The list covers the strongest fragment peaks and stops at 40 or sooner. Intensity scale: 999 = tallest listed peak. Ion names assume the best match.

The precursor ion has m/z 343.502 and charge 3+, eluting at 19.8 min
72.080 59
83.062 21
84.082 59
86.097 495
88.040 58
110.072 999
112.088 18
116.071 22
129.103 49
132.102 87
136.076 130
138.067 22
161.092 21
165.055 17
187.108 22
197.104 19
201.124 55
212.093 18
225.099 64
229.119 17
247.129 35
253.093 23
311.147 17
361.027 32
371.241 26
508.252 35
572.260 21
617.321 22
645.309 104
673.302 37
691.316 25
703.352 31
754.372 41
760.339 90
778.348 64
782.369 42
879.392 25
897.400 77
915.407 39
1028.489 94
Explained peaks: {"132.102": "y1+ +L", "247.129": "y2+ +D", "703.352": "y5+ +YRH", "225.099": "b2+ +HS", "645.309": "b5+ +TYR", "782.369": "b6+ +H", "897.400": "b7+ +D", "229.119": "y2-H2O+", "879.392": "b7-H2O+", "197.104": "a2+", "617.321": "a5+", "754.372": "a6+", "1028.489": "precursor+", "253.093": "int(HD)", "508.252": "int(STYR)", "572.260": "int(YRHD)", "86.097": "imm L/I", "88.040": "imm D", "110.072": "imm H", "112.088": "imm R-NH3", "136.076": "imm Y"}
Possible sequences:
1) HSTYRHDL: 99%
Modifications: none
Molecular formula: C44H65N15O14
Monoisotopic mass: 1027.4835 Da
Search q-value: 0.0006
Protein: Inositol hexakisphosphate and diphosphoinositol-pentakisphosphate kinase 2 (PPIP5K2, O43314)
Taxon: Homo sapiens
Neutral mass: 1027.484 Da
Residues whose order the peaks leave open: H1-S2, Y4-R5

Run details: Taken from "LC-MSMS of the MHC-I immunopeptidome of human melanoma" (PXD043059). Sample organism: Homo sapiens. Conditions of this sample: extract: MHC class I immunoprecipitated peptides. Undigested sample; no protease applied. The spectra were recorded on orbitrap.